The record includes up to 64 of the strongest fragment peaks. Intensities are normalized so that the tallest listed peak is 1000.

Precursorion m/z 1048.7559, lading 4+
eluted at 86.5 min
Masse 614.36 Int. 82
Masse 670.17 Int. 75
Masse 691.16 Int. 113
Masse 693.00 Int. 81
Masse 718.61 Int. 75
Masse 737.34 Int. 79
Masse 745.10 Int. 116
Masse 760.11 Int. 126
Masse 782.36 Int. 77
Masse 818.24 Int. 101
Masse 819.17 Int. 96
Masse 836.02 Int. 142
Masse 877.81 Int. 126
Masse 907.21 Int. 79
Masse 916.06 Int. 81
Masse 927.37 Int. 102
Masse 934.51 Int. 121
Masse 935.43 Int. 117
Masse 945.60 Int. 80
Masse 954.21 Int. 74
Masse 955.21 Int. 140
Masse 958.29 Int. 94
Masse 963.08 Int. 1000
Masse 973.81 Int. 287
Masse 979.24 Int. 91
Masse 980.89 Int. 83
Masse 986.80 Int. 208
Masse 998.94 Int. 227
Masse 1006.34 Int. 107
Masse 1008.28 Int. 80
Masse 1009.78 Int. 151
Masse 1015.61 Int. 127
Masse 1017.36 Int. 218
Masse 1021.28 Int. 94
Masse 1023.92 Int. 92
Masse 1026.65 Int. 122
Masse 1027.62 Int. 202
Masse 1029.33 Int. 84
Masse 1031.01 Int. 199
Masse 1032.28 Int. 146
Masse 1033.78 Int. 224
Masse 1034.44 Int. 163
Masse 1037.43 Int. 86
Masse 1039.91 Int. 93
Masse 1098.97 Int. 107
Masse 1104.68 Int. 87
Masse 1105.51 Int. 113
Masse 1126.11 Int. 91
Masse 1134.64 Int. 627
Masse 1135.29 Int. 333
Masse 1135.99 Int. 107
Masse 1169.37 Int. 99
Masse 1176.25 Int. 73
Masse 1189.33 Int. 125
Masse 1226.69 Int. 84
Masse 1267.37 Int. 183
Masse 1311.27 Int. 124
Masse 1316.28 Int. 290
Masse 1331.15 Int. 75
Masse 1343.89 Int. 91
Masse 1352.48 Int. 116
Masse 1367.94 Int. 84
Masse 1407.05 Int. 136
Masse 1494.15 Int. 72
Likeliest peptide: [TMT6plex]-NDGSIM[Oxidation]NSTNTSSVSGWVNAPPAAVPANTGWGDSNNK[TMT6plex]
Reliability: 0.60
Precursor neutral mass: 4190.994 Da
Annotated peaks:
963.08,y17 2+
998.94,y18 2+
1098.97,b19 2+
1105.51,y20 2+
1134.64,b20 2+
1226.69,y22 2+
1267.37,b23 2+
1407.05,y26 2+

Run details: Sample species: Homo sapiens. Cell lysis, anti-V5 immunoprecipitation on Protein G beads, on-bead trypsin/LysC digestion, TMT11-plex labelling, high-pH reversed-phase fractionation into 4 fractions; EASY-nLC 1200 with Orbitrap Fusion Lumos, MS3 SPS. Experimental condition: strain: WM3918; material: melanoma cells; genotype: CRKL overexpression; extract: anti-V5 immunoprecipitation; multiplexed groups: V5-tagged CRKL bait (6 replicates) and untagged CRKL control (5 replicates). The sample was digested using trypsin. Spectra were acquired by CID fragmentation; the instrument was Orbitrap Fusion Lumos. The fragment scans are low resolution (about ±0.5 m/z).